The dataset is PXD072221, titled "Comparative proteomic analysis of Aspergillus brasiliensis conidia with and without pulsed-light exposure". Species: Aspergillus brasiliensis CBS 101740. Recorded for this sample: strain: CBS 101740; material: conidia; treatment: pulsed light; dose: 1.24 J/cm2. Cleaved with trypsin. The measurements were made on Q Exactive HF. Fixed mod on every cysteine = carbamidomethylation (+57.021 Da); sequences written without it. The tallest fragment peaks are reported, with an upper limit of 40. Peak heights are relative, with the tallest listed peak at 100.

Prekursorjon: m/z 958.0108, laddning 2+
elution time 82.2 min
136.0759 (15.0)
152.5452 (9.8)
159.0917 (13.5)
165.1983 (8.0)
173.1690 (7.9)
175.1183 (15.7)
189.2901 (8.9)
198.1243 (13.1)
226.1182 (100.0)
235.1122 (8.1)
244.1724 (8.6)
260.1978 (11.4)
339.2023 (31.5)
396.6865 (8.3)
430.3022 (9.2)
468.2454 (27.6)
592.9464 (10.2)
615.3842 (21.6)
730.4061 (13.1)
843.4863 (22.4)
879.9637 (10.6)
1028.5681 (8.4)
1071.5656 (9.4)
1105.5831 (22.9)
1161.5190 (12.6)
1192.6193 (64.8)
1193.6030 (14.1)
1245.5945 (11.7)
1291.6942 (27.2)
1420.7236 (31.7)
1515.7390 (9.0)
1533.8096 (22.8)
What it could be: {"GVPQIEVSFDLDANGILK": "firm"}
Chemical formula: C86H139N21O28
Monoisotopic mass: 1914.0098 Da
Backbone bonds with an ion: 11 of 17
Protein: Endoplasmic reticulum chaperone BIP (ASPBRDRAFT_25437, A0A1L9V1X6)
Location: 512-529
Organism: Aspergillus brasiliensis
Precursor neutral mass: 1914.007 Da
Stretches of unproven order: G1-V2, P3-Q4, F9-D10, A13-N14, G15-I16, L17-K18
Fragment matches:
136.0759 (15.0) n/a
152.5452 (9.8) n/a
159.0917 (13.5) n/a
165.1983 (8.0) n/a
173.1690 (7.9) n/a
175.1183 (15.7) n/a
189.2901 (8.9) n/a
198.1243 (13.1) int PQ-CO
226.1182 (100.0) int PQ
235.1122 (8.1) n/a
244.1724 (8.6) n/a
260.1978 (11.4) y2
339.2023 (31.5) int PQI
396.6865 (8.3) n/a
430.3022 (9.2) y4
468.2454 (27.6) int PQIE
592.9464 (10.2) n/a
615.3842 (21.6) y6
730.4061 (13.1) y7
843.4863 (22.4) y8
879.9637 (10.6) y16++
1028.5681 (8.4) n/a
1071.5656 (9.4) n/a
1105.5831 (22.9) y10
1161.5190 (12.6) n/a
1192.6193 (64.8) y11
1193.6030 (14.1) n/a
1245.5945 (11.7) n/a
1291.6942 (27.2) y12
1420.7236 (31.7) y13
1515.7390 (9.0) n/a
1533.8096 (22.8) y14